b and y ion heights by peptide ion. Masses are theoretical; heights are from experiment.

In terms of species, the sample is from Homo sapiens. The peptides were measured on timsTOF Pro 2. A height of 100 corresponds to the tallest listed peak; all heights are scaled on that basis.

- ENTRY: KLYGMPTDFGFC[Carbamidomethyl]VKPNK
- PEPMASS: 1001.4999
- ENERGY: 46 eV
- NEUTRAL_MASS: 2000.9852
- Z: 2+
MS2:
'358.208' '77.8' "y3"
'486.303' '54.7' "y4"
'593.312' '100.0' "b5"
'892.471' '71.8' "y7"
'906.439' '17.1' "b8"
'1096.561' '19.7' "y9"
'1257.597' '27.3' "b11"
'1312.635' '50.4' "y11"
'1409.688' '70.1' "y12"

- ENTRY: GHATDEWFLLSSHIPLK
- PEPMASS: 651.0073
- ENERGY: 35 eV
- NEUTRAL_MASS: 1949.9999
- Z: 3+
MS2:
'260.197' '26.2' "y2"
'266.125' '15.7' "b3"
'347.716' '33.1' "y6++"
'357.250' '64.3' "y3"
'367.172' '21.4' "b4"
'391.232' '50.4' "y7++"
'399.164' '23.8' "b7++"
'447.774' '32.1' "y8++"
'470.334' '17.5' "y4"
'472.698' '33.7' "b8++"
'482.199' '36.5' "b5"
'504.316' '15.5' "y9++"
'529.241' '32.1' "b9++"
'577.850' '17.1' "y10++"
'585.783' '19.2' "b10++"
'607.393' '25.4' "y5"
'611.242' '68.2' "b6"
'694.425' '49.0' "y6"
'735.411' '17.1' "y12++"
'741.344' '26.4' "b13++"
'781.457' '100.0' "y7"
'792.925' '20.2' "y13++"
'797.321' '73.2' "b7"
'797.886' '20.8' "b14++"
'843.448' '17.9' "y14++"
'846.412' '9.5' "b15++"
'878.967' '20.0' "y15++"
'894.541' '73.0' "y8"
'902.954' '17.3' "b16++"
'944.390' '37.5' "b8"
'947.497' '5.6' "y16++"
'1007.625' '51.6' "y9"
'1057.474' '35.9' "b9"
'1154.693' '32.9' "y10"
'1170.558' '12.5' "b10"
'1340.772' '10.5' "y11"
'1344.622' '7.3' "b12"
'1469.815' '1.8' "y12"

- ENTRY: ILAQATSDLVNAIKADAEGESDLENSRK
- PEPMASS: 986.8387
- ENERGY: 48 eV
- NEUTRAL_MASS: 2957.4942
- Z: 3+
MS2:
'227.175' '60.3' "b2"
'390.246' '42.3' "y3"
'426.271' '49.7' "b4"
'497.308' '100.0' "b5"
'539.262' '52.4' "y9++"
'598.356' '65.1' "b6"
'632.294' '24.3' "y11++"
'633.331' '59.8' "y5"
'667.813' '54.0' "y12++"
'725.326' '54.5' "y13++"
'746.416' '23.3' "y6"
'760.845' '61.9' "y14++"
'800.415' '38.1' "b8"
'824.892' '45.5' "y15++"
'861.442' '30.2' "y7"
'913.499' '17.5' "b9"
'948.474' '31.2' "y8"
'973.974' '51.9' "y18++"
'1012.567' '55.6' "b10"
'1023.509' '54.5' "y19++"
'1080.051' '68.8' "y20++"
'1134.539' '23.8' "y10"
'1137.564' '82.5' "y21++"
'1181.080' '61.4' "y22++"
'1231.604' '54.0' "y23++"
'1263.581' '40.2' "y11"
'1267.122' '38.6' "y24++"
'1310.731' '23.3' "b13"
'1331.152' '61.4' "y25++"
'1334.618' '22.8' "y12"
'1366.670' '46.0' "y26++"
'1449.645' '23.8' "y13"
'1520.682' '23.8' "y14"

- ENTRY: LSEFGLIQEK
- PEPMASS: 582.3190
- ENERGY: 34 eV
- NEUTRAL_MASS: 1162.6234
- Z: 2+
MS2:
'276.155' '52.1' "y2"
'404.214' '41.7' "y3"
'517.298' '31.2' "y4"
'534.256' '70.8' "b5"
'630.382' '44.8' "y5"
'647.340' '44.3' "b6"
'687.404' '100.0' "y6"
'834.472' '69.8' "y7"
'963.515' '35.4' "y8"
'1050.547' '44.8' "y9"

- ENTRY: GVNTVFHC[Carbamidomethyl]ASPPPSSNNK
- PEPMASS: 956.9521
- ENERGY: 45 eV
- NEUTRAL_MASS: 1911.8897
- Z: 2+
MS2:
'549.263' '7.7' "y5"
'618.325' '52.1' "b6"
'646.315' '51.3' "y6"
'743.368' '61.5' "y7"
'840.421' '100.0' "y8"
'915.414' '81.2' "b8"
'927.453' '47.0' "y9"
'998.490' '33.3' "y10"
'1073.483' '42.7' "b10"
'1295.580' '47.0' "y12"

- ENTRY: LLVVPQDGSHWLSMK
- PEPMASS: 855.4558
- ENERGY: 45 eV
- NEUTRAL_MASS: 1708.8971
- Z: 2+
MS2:
'227.175' '74.0' "b2"
'326.244' '70.3' "b3"
'365.185' '33.7' "y3"
'425.312' '59.3' "b4"
'478.269' '26.8' "y4"
'522.365' '35.0' "b5"
'664.349' '29.3' "y5"
'765.451' '25.2' "b7"
'801.408' '42.3' "y6"
'945.461' '32.5' "y8"
'1060.488' '30.9' "y9"
'1188.547' '29.3' "y10"
'1232.642' '24.0' "b11"
'1285.599' '100.0' "y11"
'1345.726' '15.4' "b12"
'1384.668' '25.6' "y12"
'1432.758' '16.7' "b13"
'1483.736' '19.9' "y13"

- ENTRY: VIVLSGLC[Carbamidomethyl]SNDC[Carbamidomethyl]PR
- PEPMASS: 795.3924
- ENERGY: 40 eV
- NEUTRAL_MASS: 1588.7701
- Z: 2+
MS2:
'213.160' '20.4' "b2"
'432.202' '73.6' "y3"
'512.344' '34.7' "b5"
'547.229' '61.7' "y4"
'682.450' '5.4' "b7"
'748.304' '100.0' "y6"
'908.335' '50.3' "y7"
'929.512' '25.8' "b9"
'1021.419' '38.9' "y8"
'1078.440' '35.3' "y9"
'1165.472' '12.6' "y10"
'1278.557' '29.3' "y11"
'1377.625' '24.0' "y12"

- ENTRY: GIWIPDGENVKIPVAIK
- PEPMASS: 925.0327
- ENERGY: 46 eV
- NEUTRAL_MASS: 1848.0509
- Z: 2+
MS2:
'260.197' '33.3' "y2"
'331.234' '44.2' "y3"
'357.192' '36.8' "b3"
'470.276' '45.0' "b4"
'527.355' '100.0' "y5"
'567.329' '65.4' "b5"
'640.439' '30.3' "y6"
'682.356' '31.6' "b6"
'739.377' '23.8' "b7"
'768.534' '43.7' "y7"
'868.420' '29.0' "b8"
'981.646' '3.9' "y9"
'982.463' '36.8' "b9"
'1081.531' '32.5' "b10"
'1167.710' '26.0' "y11"
'1209.626' '11.3' "b11"
'1282.737' '16.5' "y12"
'1322.710' '29.4' "b12"
'1379.789' '34.6' "y13"
'1419.763' '27.3' "b13"
'1492.873' '12.1' "y14"
'1589.869' '11.7' "b15"

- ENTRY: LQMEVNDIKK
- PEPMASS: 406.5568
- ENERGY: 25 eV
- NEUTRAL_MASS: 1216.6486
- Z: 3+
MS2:
'388.292' '100.0' "y3"
'617.362' '81.2' "y5"
'716.430' '55.3' "y6"
'845.473' '76.5' "y7"
'1071.550' '10.6' "b9"

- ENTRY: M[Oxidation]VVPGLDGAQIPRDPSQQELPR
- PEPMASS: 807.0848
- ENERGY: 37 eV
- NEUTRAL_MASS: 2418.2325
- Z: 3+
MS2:
'247.111' '8.3' "b2"
'346.180' '12.3' "b3"
'385.256' '8.3' "y3"
'443.232' '12.4' "b4"
'500.254' '12.7' "b5"
'613.338' '12.7' "b6"
'661.844' '26.2' "y11++"
'728.365' '11.2' "b7"
'782.416' '10.3' "y13++"
'817.934' '12.9' "y14++"
'846.445' '13.0' "y15++"
'889.449' '3.2' "b17++"
'903.958' '15.8' "y16++"
'954.500' '16.1' "y8"
'960.500' '14.8' "y17++"
'989.011' '11.5' "y18++"
'1037.537' '100.0' "y19++"
'1074.541' '16.8' "b20++"
'1087.072' '18.9' "y20++"
'1136.606' '3.5' "y21++"

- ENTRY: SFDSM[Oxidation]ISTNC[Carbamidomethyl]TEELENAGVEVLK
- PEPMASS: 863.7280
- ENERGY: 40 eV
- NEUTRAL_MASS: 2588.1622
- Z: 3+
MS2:
'260.197' '72.6' "y2"
'488.308' '79.6' "y4"
'584.202' '100.0' "b5"
'587.376' '47.8' "y5"
'644.398' '41.6' "y6"
'697.286' '75.2' "b6"
'715.435' '66.4' "y7"
'829.478' '63.7' "y8"
'885.366' '59.3' "b8"
'958.520' '33.6' "y9"
'1389.530' '17.7' "b12"